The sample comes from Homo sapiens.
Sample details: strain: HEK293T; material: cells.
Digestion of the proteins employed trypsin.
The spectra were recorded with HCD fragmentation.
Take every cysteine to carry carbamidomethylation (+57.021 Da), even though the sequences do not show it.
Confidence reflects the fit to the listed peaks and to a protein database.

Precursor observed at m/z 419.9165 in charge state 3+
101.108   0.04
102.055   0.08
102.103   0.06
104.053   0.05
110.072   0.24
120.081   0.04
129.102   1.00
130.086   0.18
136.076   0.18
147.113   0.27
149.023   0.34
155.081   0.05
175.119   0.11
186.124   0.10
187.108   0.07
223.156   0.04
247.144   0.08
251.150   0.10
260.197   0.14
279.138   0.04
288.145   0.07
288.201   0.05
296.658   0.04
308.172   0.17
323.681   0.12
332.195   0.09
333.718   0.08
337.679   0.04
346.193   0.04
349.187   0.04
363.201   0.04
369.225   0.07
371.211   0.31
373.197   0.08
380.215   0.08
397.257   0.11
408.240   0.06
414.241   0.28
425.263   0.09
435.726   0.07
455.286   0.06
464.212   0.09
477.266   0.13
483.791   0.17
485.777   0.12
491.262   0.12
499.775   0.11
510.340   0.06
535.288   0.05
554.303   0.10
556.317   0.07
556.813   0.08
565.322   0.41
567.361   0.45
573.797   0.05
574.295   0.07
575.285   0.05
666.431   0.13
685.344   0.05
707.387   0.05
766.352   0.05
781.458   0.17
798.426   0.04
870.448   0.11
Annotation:
y1	147.11
y2	260.20
y3	397.26
y4	510.34
y5	567.36
y6	666.43
y6²⁺	333.72
y7	781.46
y9²⁺	483.79
y10²⁺	565.32
b3	349.19
b5²⁺	296.66
b6²⁺	346.19
b9²⁺	499.78
b10²⁺	556.32
y1-H2O	129.10
y1-NH3	130.09
y10-NH3²⁺	556.81
b5-H2O	574.30
b5-NH3	575.29
b5-NH3²⁺	288.15
b6-NH3²⁺	337.68
b9-NH3²⁺	491.26
a1	101.11
precursor-NH3³⁺	414.24
internal GK	186.12
internal LH-CO	223.16
internal LH	251.15
internal GLH	308.17
internal YGKD	464.21
imm(H)	110.07
imm(Y)	136.08
Proposed peptide: KYGKDVGLHIK (confidence 99%)
Error: +2.8 ppm; Cleavages seen: 10 of 10; Protein: Serine/threonine-protein kinase PRP4 homolog (PRP4K, Q13523); Protein positions: 780-790; Organism: Homo sapiens; Precursor neutral mass: 1256.728 Da